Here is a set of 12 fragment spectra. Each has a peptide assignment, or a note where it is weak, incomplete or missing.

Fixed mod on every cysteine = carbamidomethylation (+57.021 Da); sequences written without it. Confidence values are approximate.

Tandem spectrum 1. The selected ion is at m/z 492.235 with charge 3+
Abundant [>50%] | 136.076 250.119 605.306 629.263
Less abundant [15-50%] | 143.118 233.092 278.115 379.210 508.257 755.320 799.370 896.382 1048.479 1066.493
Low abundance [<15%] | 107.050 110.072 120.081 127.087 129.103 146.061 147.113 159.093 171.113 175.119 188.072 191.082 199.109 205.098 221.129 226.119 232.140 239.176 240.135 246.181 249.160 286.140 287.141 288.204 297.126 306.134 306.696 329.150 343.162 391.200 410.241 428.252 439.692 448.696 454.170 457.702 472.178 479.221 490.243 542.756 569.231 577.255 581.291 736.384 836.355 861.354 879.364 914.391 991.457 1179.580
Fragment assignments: 175.119 -> y1 +R, 232.140 -> y2 +G, 379.210 -> y3 +F, 629.263 -> y5 +PE[+23.9581], 799.370 -> y7 +GI, 914.391 -> y8 +D, 457.702 -> y8++, 542.756 -> y10++ +GI, 278.115 -> b2 +NY, 391.200 -> b3 +L, 306.134 -> y5-H2O++, 896.382 -> y8-H2O, 448.696 -> y8-H2O++, 1066.493 -> y10-H2O, 1179.580 -> y11-H2O, 250.119 -> a2, 143.118 -> LG-CO internal, 171.113 -> LG internal, 205.098 -> FG internal, 286.140 -> GID internal, 343.162 -> GIDG internal, 120.081 -> immonium F, 136.076 -> immonium Y
Leading candidate: NYLGIDGIPEFGR + an aluminium ion in place of three protons (+23.958 Da) (site open)
Assignment confidence: 90%

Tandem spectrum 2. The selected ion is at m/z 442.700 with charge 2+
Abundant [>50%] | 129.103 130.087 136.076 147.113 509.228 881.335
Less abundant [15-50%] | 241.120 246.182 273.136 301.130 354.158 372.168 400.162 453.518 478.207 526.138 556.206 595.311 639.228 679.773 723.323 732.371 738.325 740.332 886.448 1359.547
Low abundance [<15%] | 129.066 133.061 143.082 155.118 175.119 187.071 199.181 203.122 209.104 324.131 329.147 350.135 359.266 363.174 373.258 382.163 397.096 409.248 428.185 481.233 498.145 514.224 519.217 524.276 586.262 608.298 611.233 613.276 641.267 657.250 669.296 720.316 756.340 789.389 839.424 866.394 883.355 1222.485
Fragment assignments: 147.113 -> y1 +K, 246.182 -> y2 +V, 359.266 -> y3 +L, 756.340 -> y6 +DE[+23.9581]E, 129.066 -> b2 +GA, 397.096 -> b4 +DE[+23.9581], 526.138 -> b5 +E, 639.228 -> b6 +L, 129.103 -> y1-H2O, 130.087 -> y1-NH3, 738.325 -> y6-H2O, 498.145 -> a5
Leading candidate: GADEELVK and an aluminium ion in place of three protons (+23.958 Da), position not fixed by the fragments
Assignment confidence: 90%

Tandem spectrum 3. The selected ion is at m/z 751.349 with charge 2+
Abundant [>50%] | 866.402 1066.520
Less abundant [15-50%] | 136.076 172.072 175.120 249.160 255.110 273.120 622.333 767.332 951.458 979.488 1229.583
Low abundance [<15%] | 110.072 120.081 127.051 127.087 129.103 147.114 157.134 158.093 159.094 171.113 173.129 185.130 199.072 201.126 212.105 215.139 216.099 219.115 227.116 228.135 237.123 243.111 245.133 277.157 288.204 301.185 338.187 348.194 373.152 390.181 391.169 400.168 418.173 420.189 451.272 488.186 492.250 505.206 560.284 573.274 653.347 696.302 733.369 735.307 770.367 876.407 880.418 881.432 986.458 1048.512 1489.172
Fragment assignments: 175.120 -> y1 +R, 288.204 -> y2 +I, 451.272 -> y3 +Y, 622.333 -> y5 +GN, 866.402 -> y7 +N[+0.9840]E, 979.488 -> y8 +I, 1066.520 -> y9 +S, 1229.583 -> y10 +Y, 172.072 -> b2 +GN, 273.120 -> b3 +T, 158.093 -> y1-NH3, 733.369 -> y6-H2O, 1048.512 -> y9-H2O, 255.110 -> b3-H2O, 418.173 -> b4-H2O, 505.206 -> b5-H2O, 173.129 -> SI-CO internal, 201.126 -> SI internal, 216.099 -> NT internal, 249.160 -> YI-CO internal, 277.157 -> YI internal, 136.076 -> immonium Y
Leading candidate: GNTYSIN[+0.9840]EGNYIR
Assignment confidence: 99%
Modifications: deamidation on N7; Calculated monoisotopic mass: 1500.6845 Da; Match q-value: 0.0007; Order not fixed by the main ion series: G1-N2, N7-E8, G9-N10

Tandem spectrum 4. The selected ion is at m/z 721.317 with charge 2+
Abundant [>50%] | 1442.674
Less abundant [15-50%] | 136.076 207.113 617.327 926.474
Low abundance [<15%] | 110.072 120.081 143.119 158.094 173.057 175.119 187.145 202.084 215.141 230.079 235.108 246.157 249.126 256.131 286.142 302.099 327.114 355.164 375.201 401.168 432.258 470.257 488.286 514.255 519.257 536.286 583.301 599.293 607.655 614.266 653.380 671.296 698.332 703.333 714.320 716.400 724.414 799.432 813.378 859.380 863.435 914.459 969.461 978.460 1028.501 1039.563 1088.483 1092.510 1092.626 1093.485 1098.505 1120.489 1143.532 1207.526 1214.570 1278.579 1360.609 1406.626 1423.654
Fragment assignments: 175.119 -> y1 +R, 246.157 -> y2 +A, 375.201 -> y3 +E, 488.286 -> y4 +L, 617.327 -> y5 +E, 716.400 -> y6 +V, 863.435 -> y7 +M[+15.9949], 978.460 -> y8 +D, 1093.485 -> y9 +N[+0.9840], 1207.526 -> y10 +N, 1278.579 -> y11 +A, 235.108 -> b2 +YA, 158.094 -> y1-NH3, 799.432 -> y7-CH4SO, 914.459 -> y8-CH4SO, 1143.532 -> y10-CH4SO, 1214.570 -> y11-CH4SO, 207.113 -> a2, 136.076 -> immonium Y
Leading candidate: YANN[+0.9840]DM[+15.9949]VELEAR
Assignment confidence: 65%
Next best: YAN[+0.9840]NDM[+15.9949]VELEAR (30%)
Same sequence; the site is what is uncertain.

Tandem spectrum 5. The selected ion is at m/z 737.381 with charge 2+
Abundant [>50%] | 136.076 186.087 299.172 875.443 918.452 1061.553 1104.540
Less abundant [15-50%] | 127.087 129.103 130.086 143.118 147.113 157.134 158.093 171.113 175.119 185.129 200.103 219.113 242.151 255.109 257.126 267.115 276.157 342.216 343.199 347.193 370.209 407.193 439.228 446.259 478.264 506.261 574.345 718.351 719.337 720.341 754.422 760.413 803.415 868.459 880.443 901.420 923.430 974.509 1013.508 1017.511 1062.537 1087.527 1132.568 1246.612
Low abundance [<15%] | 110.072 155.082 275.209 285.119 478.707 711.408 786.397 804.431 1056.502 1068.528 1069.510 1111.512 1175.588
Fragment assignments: 147.113 -> y1 +K, 276.157 -> y2 +E, 347.193 -> y3 +A, 446.259 -> y4 +V, 803.415 -> y7 +GEK[+43.0058], 918.452 -> y8 +D, 1017.511 -> y9 +V, 1104.540 -> y10 +S, 1175.588 -> y11 +A, 185.129 -> b2 +LA, 299.172 -> b3 +N, 370.209 -> b4 +A, 129.103 -> y1-H2O, 130.086 -> y1-NH3, 786.397 -> y7-NH3, 901.420 -> y8-NH3, 1087.527 -> y10-NH3, 439.228 -> b5-H2O, 157.134 -> a2, 342.216 -> a4, 257.126 -> ANA internal
Leading candidate: LANASVDGEK[+43.0058]VAEK
Assignment confidence: 90%
Modifications: carbamylation on K10; Calculated monoisotopic mass: 1472.7471 Da; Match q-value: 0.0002; Order not fixed by the main ion series: L1-A2, G8-K10

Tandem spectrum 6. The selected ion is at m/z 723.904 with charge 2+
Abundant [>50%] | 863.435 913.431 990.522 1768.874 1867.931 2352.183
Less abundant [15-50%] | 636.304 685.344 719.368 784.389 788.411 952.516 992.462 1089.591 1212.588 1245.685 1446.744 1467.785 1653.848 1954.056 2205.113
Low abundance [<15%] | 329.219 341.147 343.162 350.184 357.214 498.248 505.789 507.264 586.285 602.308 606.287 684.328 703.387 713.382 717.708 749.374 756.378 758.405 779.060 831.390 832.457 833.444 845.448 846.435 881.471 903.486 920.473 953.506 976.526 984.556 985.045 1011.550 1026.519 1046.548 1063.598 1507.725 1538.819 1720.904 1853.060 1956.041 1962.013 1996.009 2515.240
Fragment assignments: 606.287 -> y5, 719.368 -> y6 +L, 832.457 -> y7 +L, 903.486 -> y8 +A, 990.522 -> y9 +S, 1089.591 -> y10 +V, 1245.685 -> y12 +GV, 357.214 -> b4, 329.219 -> a4
Leading candidate: TVGVVSALLSDTQR with an M+1 precursor
Assignment confidence: 90%
Modifications: none; Calculated monoisotopic mass: 1444.7886 Da; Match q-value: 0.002; Order not fixed by the main ion series: T1-V2, G3-V4, S10-R14

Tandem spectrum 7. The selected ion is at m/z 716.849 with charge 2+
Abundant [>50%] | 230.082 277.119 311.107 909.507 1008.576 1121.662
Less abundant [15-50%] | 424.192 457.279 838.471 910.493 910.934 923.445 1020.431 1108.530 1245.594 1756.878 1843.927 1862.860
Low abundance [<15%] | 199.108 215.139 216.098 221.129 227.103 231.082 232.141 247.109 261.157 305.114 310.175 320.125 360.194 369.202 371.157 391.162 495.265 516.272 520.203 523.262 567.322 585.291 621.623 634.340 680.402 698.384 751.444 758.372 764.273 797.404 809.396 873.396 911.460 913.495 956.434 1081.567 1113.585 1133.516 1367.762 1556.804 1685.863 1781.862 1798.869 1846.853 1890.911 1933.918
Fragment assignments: 261.157 -> y2 +NK, 457.279 -> y4 +PV, 913.495 -> y8, 1113.585 -> y10 +AE, 320.125 -> b3 +S[+27.9949]GF, 391.162 -> b4 +A, 520.203 -> b5 +E, 764.273 -> b7 +DE
Leading candidate: S[+27.9949]GFAEDEIVPVNK
Assignment confidence: 30%
Next best: [+27.9949]-SGFAEDEIVPVNK (10%)
Same sequence; the site is what is uncertain.

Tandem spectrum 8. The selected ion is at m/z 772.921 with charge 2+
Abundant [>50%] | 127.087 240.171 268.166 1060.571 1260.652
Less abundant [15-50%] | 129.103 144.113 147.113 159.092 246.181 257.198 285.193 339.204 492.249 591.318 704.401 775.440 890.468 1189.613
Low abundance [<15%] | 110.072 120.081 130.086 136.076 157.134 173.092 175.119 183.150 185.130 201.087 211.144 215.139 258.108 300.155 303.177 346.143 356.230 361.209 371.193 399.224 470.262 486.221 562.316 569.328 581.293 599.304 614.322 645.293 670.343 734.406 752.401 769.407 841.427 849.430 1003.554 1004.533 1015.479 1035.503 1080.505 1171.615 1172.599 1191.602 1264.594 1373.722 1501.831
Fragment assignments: 147.113 -> y1 +K, 246.181 -> y2 +V, 361.209 -> y3 +D, 492.249 -> y4 +M, 591.318 -> y5 +V, 704.401 -> y6 +L, 775.440 -> y7 +A, 890.468 -> y8 +D, 1003.554 -> y9 +L, 1060.571 -> y10 +G, 1189.613 -> y11 +E, 1260.652 -> y12 +A, 285.193 -> b2 +K[+43.0058]L, 356.230 -> b3 +A, 129.103 -> y1-H2O, 130.086 -> y1-NH3, 1172.599 -> y11-NH3, 268.166 -> b2-NH3, 339.204 -> b3-NH3, 752.401 -> b7-H2O, 144.113 -> a1, 257.198 -> a2, 157.134 -> LA-CO internal, 173.092 -> AE-CO internal, 185.130 -> LA internal, 201.087 -> AE internal, 258.108 -> AEG internal, 300.155 -> EGL internal, 346.143 -> VMD internal, 371.193 -> LAEG internal, 399.224 -> DALV internal
Leading candidate: K[+43.0058]LAEGLDALVMDVK
Assignment confidence: 90%
Modifications: carbamylation on K1; Calculated monoisotopic mass: 1543.8280 Da; Order not fixed by the main ion series: K1-L2

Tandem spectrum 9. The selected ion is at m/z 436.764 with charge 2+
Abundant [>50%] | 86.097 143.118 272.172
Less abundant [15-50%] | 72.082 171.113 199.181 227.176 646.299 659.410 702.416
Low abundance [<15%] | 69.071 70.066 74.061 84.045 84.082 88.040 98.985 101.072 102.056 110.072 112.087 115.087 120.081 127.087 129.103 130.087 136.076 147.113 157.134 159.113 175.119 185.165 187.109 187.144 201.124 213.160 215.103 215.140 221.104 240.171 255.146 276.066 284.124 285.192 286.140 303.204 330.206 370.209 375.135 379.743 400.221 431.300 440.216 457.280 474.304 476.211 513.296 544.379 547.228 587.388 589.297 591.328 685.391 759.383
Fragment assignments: 147.113 -> y1 +K, 303.204 -> y3 +GV, 474.304 -> y4 +K[+43.0058], 587.388 -> y5 +I, 702.416 -> y6 +D, 171.113 -> b2 +AV, 286.140 -> b3 +D, 129.103 -> y1-H2O, 130.087 -> y1-NH3, 285.192 -> y3-H2O, 457.280 -> y4-NH3, 685.391 -> y6-NH3, 143.118 -> a2, 187.109 -> VD-CO internal, 215.103 -> VD internal, 400.221 -> DIK[+43.0058] internal, 72.082 -> immonium V, 84.082 -> immonium K-NH3, 86.097 -> immonium L/I, 88.040 -> immonium D
Leading candidate: AVDIK[+43.0058]GVK
Assignment confidence: 90%
Modifications: carbamylation on K5; Calculated monoisotopic mass: 871.5127 Da; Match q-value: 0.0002; Order not fixed by the main ion series: A1-V2, G6-V7

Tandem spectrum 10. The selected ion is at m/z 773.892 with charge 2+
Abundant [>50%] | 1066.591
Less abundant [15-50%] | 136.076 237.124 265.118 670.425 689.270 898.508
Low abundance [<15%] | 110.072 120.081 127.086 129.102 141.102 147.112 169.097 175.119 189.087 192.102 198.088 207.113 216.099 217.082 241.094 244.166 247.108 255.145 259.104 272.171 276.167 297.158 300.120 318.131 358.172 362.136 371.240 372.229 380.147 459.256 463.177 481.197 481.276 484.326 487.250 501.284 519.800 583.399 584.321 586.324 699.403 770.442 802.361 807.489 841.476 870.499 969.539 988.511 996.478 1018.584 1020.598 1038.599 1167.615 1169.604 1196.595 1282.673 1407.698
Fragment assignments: 147.112 -> y1 +K, 244.166 -> y2 +P, 372.229 -> y4 +AG, 487.250 -> y5 +S[+27.9949], 586.324 -> y6 +V, 699.403 -> y7 +L, 770.442 -> y8 +A, 841.476 -> y9 +A, 898.508 -> y10 +G, 969.539 -> y11 +A, 1066.591 -> y12 +P, 1167.615 -> y13 +T, 584.321 -> y13++, 1282.673 -> y14 +D, 265.118 -> b2 +YT, 380.147 -> b3 +D, 481.197 -> b4 +T, 129.102 -> y1-H2O, 247.108 -> b2-H2O, 362.136 -> b3-H2O, 463.177 -> b4-H2O, 237.124 -> a2, 141.102 -> PA-CO internal, 169.097 -> PA internal, 189.087 -> TD-CO internal, 217.082 -> TD internal, 297.158 -> PAGA internal, 300.120 -> TDT-H2O internal, 318.131 -> TDT internal, 481.276 -> PAGAAL internal, 136.076 -> immonium Y
Leading candidate: YTDTPAGAALVS[+27.9949]AGPK
Assignment confidence: 85%
Modifications: formylation on S12; Calculated monoisotopic mass: 1545.7675 Da; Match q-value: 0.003; Order not fixed by the main ion series: Y1-T2, A13-G14

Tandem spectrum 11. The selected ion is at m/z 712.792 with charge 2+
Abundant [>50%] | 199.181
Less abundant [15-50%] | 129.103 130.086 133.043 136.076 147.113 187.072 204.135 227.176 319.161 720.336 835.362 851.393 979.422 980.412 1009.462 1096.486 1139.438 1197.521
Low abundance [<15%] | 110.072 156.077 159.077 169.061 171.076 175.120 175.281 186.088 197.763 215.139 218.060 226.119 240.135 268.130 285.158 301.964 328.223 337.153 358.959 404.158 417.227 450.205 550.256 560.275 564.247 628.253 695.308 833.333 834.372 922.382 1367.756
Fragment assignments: 147.113 -> y1 +K, 204.135 -> y2 +G, 319.161 -> y3 +N[+0.9840], 450.205 -> y4 +M, 564.247 -> y5 +N, 720.336 -> y7 +GV, 835.362 -> y8 +D, 922.382 -> y9 +S, 979.422 -> y10 +G, 1139.438 -> y11 +C, 187.072 -> b2 +EG, 129.103 -> y1-H2O, 130.086 -> y1-NH3, 169.061 -> b2-H2O, 268.130 -> b3-H2O, 159.077 -> a2, 404.158 -> VCGS internal, 133.043 -> immonium C(cam)
Leading candidate: EGVCGSDGVNMN[+0.9840]GK
Assignment confidence: 99%
Modifications: deamidation on N12; Calculated monoisotopic mass: 1423.5708 Da; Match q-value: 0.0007; Order not fixed by the main ion series: E1-G2, G8-V9

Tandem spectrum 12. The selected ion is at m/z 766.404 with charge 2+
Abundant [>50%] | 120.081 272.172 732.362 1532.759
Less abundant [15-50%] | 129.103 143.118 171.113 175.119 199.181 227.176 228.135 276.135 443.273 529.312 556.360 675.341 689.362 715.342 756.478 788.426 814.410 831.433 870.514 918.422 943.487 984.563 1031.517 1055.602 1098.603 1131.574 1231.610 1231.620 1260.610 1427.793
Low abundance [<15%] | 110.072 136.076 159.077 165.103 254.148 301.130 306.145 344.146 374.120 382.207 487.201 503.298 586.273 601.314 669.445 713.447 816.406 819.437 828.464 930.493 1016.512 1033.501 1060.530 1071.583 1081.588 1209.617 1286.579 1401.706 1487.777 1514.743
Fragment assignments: 175.119 -> y1 +R, 272.172 -> y2 +P, 443.273 -> y3 +K[+43.0058], 556.360 -> y4 +L, 669.445 -> y5 +L, 756.478 -> y6 +S, 870.514 -> y7 +N, 984.563 -> y8 +N, 1098.603 -> y9 +N, 159.077 -> b2 +SA, 306.145 -> b3 +F, 1081.588 -> y9-NH3, 120.081 -> immonium F
Leading candidate: SAFQNNNSLLK[+43.0058]PR
Assignment confidence: 90%
Modifications: carbamylation on K11; Calculated monoisotopic mass: 1530.7903 Da; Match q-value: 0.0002; Order not fixed by the main ion series: S1-A2

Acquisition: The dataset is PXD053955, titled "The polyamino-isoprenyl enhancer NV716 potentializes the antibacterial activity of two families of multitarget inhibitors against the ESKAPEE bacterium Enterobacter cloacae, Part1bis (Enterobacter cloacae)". The sample was obtained from Enterobacter cloacae. Cells treated overnight with probe plus NV716 were bead-lysed, clicked to desthiobiotin-PEG3-azide and enriched on streptavidin. Proteins ran briefly into a NuPAGE gel and were trypsin digested. LC-MS/MS ran on a Q Exactive Plus with HCD, label-free quantification. Proteins were subjected to digestion with trypsin. Spectra from Q Exactive Plus. Note that fragments of known charge are reported as if singly charged.